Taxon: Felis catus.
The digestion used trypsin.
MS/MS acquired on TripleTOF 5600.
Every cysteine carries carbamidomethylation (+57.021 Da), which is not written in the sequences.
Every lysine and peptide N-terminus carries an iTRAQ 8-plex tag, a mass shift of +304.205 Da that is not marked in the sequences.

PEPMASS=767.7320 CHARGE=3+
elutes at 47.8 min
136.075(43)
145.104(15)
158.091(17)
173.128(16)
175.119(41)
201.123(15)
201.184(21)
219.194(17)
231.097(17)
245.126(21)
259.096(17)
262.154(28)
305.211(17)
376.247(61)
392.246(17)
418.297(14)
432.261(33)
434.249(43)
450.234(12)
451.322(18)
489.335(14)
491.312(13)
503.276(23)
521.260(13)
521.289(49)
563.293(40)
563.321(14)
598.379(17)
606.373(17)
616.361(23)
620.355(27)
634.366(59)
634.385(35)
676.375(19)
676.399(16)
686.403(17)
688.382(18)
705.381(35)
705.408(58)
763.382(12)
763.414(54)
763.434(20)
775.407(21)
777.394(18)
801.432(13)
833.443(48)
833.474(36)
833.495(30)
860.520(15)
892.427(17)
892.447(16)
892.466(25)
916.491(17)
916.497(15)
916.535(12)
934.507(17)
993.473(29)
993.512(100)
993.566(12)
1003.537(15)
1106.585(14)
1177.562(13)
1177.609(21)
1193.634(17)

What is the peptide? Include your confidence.
ESLAQTSSSITESLMGISR
P(correct): 99%

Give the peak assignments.
* 993.512 = y9
* 634.366 = b3
* 705.408 = b4
* 763.414 = y7
* 521.289 = b2
* 434.249 = b1
* 175.119 = y1
* 563.293 = y5
* 833.474 = b5
* 432.261 = y4
* 262.154 = y2
* 503.276 = b2-H2O
* 616.361 = b3-H2O
* 245.126 = y2-NH3
* 1177.609 = b9-H2O
* 676.375 = y6
* 158.091 = y1-NH3
* 606.373 = a3
* 305.211 = cleaved tag
* 1193.634 = y11
* 231.097 = internal-TE
* 934.507 = b6
* 173.128 = internal-SL-CO
* 892.447 = y8
* 201.123 = internal-SL
* 916.497 = b6-H2O
* 1003.537 = b7-H2O
* 1106.585 = y10

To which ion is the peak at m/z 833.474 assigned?
m/z 833.474, ion b5, the first 5 residues (ESLAQ), charge 1+.

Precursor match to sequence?
The theoretical value, m/z 767.7352, yields a relative error of -4.1 ppm.

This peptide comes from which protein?
Sec20 C-terminal domain-containing protein (BNIP1, A0ABI7YXD5), residues 129 to 147.